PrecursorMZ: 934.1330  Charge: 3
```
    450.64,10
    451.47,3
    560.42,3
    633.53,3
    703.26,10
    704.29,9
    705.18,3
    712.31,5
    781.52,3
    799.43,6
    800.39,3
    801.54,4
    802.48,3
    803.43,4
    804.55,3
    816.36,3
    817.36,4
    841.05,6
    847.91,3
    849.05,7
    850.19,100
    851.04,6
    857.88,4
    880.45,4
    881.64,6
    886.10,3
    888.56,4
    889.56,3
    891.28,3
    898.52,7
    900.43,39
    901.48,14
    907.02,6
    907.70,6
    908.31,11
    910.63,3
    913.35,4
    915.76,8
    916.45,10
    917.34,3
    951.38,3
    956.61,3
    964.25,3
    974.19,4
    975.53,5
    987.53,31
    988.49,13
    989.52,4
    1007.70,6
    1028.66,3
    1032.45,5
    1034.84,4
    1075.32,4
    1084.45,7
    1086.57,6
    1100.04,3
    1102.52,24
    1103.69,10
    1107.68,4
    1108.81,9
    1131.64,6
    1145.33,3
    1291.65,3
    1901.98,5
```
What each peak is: 803.43: y(7); 900.43: y(8) +P; 450.64: y(8)++; 987.53: y(9) +S; 1086.57: y(10) +V; 801.54: y(15)++; 850.19: y(16)++ +P; 1007.70: y(19)++ +FPA; 1108.81: y(21)++ +SD; 1102.52: b(11); 857.88: b(17)++; 907.70: b(18)++ +V; 916.45: b(9)-H2O; 1084.45: b(11)-H2O; 849.05: b(17)-H2O++; 898.52: b(18)-H2O++; 901.48: y(8) 13C; 917.34: b(9)-H2O 13C; 988.49: y(9) 13C; 1103.69: b(11) 13C
Candidate peptides:
1) SVTSPISDFPAPPPYSAVSPPPEAFSR (confidence 0.90)
Mods: none
Elemental formula: C129H190N30O40
Share of listed intensity explained: 61%
Cleavages seen: 8 of 26
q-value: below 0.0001
Source protein: Synaptopodin-2 (Synpo2, Q91YE8)
Position in protein: 600-626
Measured neutral mass: 2799.377 Da
Order not shown by the fragments: S1-I6, S7-D8, F9-A11, P13-A17, P21-R27

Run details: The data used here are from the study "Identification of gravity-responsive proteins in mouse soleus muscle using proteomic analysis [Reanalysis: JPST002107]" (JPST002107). Organism of origin: Mus musculus. The sample: strain: C57BL/6J; material: soleus muscle; treatment: hypergravity. The peptides come from proteins digested with trypsin. Acquisition instrument: LTQ Orbitrap Elite. Low-resolution MS/MS; allow 0.5 m/z on fragment masses.